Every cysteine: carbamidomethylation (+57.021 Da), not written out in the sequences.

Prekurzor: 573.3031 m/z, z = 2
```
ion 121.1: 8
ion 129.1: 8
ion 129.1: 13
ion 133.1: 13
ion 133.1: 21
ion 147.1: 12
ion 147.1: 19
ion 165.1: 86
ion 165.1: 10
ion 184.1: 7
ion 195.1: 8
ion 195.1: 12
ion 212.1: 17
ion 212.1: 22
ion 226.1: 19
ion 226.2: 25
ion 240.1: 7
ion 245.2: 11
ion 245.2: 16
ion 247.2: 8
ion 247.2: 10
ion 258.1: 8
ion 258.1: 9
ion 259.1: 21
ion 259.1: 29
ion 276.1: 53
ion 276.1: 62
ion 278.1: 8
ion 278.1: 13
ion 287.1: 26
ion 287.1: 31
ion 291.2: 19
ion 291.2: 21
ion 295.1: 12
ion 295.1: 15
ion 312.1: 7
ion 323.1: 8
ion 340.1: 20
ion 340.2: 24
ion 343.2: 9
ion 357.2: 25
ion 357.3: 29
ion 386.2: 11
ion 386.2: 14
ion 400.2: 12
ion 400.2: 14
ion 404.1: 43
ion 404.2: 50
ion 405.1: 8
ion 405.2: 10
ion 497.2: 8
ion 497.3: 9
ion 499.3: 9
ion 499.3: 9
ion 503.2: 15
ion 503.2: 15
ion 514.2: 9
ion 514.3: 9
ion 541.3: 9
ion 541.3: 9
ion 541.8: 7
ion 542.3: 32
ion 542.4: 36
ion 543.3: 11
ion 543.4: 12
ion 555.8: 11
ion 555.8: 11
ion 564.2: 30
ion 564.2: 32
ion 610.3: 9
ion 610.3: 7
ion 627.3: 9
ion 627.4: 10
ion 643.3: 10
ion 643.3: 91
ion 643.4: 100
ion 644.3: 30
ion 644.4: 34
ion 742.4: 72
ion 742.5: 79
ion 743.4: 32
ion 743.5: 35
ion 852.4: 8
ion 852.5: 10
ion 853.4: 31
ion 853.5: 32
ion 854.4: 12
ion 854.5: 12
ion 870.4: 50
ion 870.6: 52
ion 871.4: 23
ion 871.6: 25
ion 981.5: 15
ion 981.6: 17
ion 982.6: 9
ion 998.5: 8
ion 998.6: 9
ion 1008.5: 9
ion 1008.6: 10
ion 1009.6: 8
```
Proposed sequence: M(ox)QQVTGQLPK
Match confidence: high, 99%
PTMs: oxidation on M1
Formula: C48H84N14O16S
Explained intensity: 33%
Neutral mass: 1144.592 Da
Interpreted peaks: 643.4: y6 | 742.5: y7 | 276.1: b2 | 870.6: y8 | 404.2: b3 | 542.4: y5 | 564.2: precursor-H2O²⁺ | 743.4: y7+i | 644.3: y6+i | 259.1: b2-NH3 | 357.3: y3 | 226.2: y2-H2O | 871.4: y8+i | 147.1: y1 | 981.5: b9-H2O | 503.2: b4 | 386.2: b3-H2O | 129.1: y1-H2O | 543.3: y5+i | 852.5: y8-H2O | 258.1: b2-H2O | 998.6: y9 | 405.1: b3+i

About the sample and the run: Protein digestion was performed with trypsin. Instrument | Orbitrap Fusion Lumos. Fragment tolerance: 0.5 m/z.